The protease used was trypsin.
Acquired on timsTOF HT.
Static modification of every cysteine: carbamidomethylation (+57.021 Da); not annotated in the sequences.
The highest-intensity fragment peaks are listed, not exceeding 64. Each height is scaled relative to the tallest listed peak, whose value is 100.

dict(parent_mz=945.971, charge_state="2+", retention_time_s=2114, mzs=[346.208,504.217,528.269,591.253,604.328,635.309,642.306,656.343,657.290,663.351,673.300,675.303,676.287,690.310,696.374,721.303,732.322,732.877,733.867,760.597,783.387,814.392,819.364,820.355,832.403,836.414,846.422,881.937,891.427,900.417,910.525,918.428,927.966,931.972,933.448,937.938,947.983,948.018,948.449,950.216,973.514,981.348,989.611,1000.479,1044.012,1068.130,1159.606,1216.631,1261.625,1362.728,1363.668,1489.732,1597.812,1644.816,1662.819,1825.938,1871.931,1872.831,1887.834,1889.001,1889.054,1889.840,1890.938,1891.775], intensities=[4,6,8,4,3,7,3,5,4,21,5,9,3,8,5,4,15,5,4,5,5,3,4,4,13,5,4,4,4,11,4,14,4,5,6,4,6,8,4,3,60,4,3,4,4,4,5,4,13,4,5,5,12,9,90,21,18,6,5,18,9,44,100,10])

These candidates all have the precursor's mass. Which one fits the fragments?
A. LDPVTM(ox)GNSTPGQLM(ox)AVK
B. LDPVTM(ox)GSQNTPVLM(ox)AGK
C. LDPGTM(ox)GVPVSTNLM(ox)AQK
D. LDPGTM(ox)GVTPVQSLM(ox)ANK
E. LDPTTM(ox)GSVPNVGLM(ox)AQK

Result: E, LDPTTM(ox)GSVPNVGLM(ox)AQK.

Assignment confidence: confident
Matched peaks: p = 1890.938, y16 = 1662.819, y9 = 973.514, y6 = 663.351, b7 = 732.322, b9 = 918.428, b9-H2O = 900.417, y16-H2O = 1644.816, b6 = 675.303, b5 = 528.269, y15^2 = 783.387, y13 = 1363.668, y11 = 1159.606, y3 = 346.208, b8 = 819.364, b6-H2O = 657.290, y12 = 1216.631